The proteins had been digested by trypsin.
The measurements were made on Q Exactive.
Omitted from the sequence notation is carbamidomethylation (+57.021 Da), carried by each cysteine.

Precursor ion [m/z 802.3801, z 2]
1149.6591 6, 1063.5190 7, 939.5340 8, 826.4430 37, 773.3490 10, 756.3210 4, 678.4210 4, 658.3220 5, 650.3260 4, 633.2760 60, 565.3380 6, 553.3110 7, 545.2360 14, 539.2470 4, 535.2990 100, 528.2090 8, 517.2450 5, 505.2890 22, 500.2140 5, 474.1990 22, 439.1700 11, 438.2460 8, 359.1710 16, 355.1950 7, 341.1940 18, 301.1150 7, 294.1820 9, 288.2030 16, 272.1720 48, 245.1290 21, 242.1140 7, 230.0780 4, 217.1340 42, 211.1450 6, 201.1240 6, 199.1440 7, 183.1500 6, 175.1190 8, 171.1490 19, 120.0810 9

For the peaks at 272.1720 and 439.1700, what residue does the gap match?
A difference of 166.9980 is observed; it matches serine (S) with phosphorylation, residue mass 166.9984.

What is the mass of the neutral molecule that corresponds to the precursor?
(m/z − 1.00728) × 2 = 1602.746 Da.

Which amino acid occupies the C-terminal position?
Arginine (R)

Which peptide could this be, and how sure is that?
VVPFNDAIDPPS[Phospho]PR [firm]

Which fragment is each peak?
175.1190 is y1, 272.1720 is y2, 439.1700 is y3, 633.2760 is y5, 199.1440 is b2, 341.1940 is y3-H3PO4, 438.2460 is y4-H3PO4, 535.2990 is y5-H3PO4, 650.3260 is y6-H3PO4, 1063.5190 is y10-H3PO4, 171.1490 is a2, 217.1340 is int. PF-CO, 230.0780 is int. ND, 245.1290 is int. PF, 301.1150 is int. NDA, 359.1710 is int. PFN, 474.1990 is int. PFND, 545.2360 is int. PFNDA, 658.3220 is int. PFNDAI, 120.0810 is Imm-F

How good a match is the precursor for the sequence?
Since the calculated m/z is 802.3794, the error works out to +0.8 ppm.

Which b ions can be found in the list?
b2.

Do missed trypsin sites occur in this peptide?
Zero.